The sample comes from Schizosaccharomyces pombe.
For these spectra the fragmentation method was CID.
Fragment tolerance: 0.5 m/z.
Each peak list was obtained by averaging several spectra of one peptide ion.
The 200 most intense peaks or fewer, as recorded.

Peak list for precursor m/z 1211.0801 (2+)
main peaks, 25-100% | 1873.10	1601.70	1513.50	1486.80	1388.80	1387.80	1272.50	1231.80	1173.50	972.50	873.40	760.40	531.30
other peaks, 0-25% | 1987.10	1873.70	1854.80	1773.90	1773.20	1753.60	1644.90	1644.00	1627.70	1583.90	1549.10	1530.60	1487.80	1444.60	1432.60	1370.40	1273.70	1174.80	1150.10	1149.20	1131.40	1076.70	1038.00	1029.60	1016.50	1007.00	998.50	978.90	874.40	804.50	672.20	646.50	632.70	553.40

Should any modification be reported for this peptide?
The answer is no.

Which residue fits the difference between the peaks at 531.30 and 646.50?
The residue mass of aspartate (D) is 115.03, which matches the gap of 115.20.

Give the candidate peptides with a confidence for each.
1. SFISNTGLDVDVNSVINDSDGPR (0.99)

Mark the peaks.
531.30 y5, 646.50 y6, 760.40 y7, 873.40 y8, 874.40 y8 13C, 972.50 y9, 1016.50 b10-H2O, 1131.40 b11-H2O, 1173.50 y11, 1231.80 b12-NH3, 1272.50 y12, 1273.70 y12 13C, 1387.80 y13, 1388.80 y13 13C, 1432.60 b14-NH3, 1486.80 y14, 1487.80 y14 13C, 1530.60 b15-H2O, 1583.90 y15-H2O, 1601.70 y15, 1644.00 b16-H2O, 1854.80 y18-H2O, 1873.10 y18, 1987.10 y19

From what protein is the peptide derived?
Probable lysophospholipase 3 (plb3, O13857), residues 111 to 133.

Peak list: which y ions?
y5, y6, y7, y8, y9, y11, y12, y13, y14, y15, y18 and y19.